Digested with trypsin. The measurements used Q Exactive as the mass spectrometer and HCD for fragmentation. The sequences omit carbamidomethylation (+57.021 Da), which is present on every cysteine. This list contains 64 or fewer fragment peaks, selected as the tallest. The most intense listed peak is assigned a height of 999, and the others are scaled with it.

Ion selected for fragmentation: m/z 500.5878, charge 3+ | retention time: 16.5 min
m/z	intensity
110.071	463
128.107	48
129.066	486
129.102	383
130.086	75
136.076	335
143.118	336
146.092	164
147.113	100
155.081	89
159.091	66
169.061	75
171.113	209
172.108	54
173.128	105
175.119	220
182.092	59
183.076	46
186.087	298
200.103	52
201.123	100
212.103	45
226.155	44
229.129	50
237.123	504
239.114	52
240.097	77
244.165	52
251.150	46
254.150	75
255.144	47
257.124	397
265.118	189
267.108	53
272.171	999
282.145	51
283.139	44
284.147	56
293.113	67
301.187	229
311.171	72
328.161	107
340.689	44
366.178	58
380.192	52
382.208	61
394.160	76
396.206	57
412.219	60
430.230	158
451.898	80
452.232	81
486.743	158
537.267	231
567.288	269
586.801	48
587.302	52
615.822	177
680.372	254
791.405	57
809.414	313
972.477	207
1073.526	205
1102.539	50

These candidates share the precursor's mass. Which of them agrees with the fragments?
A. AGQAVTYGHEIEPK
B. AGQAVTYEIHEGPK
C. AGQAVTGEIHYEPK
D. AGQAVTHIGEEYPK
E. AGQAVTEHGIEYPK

(B)
Looking at matched b and y ions, we get 11 for A, 17 for B, 10 for C, 10 for D and 10 for E.

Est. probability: 99%
Identified fragments: y1 (147.113), y2 (244.165), y3 (301.187), y4 (430.230), y5 (567.288), y5++ (284.147), y6 (680.372), y6++ (340.689), y7 (809.414), y8 (972.477), y8++ (486.743), y9 (1073.526), y9++ (537.267), y10++ (586.801), b2 (129.066), b3 (257.124), b4 (328.161), y1-H2O (129.102), y1-NH3 (130.086), y2-H2O (226.155), y4-H2O (412.219), y7-H2O (791.405), y7-H2O++ (396.206), b3-H2O (239.114), b3-NH3 (240.097), a3 (229.129), int AV-CO (143.118), int GP (155.081), int AV (171.113), int QA-CO (172.108), int VT-CO (173.128), int GQ (186.087), int QA (200.103), int VT (201.123), int TY-CO (237.123), int IH (251.150), int TY (265.118), int HE (267.108), int YE (293.113), int EIH (380.192), int TYE (394.160), imm H (110.071), imm Y (136.076), y10++ isotope (587.302)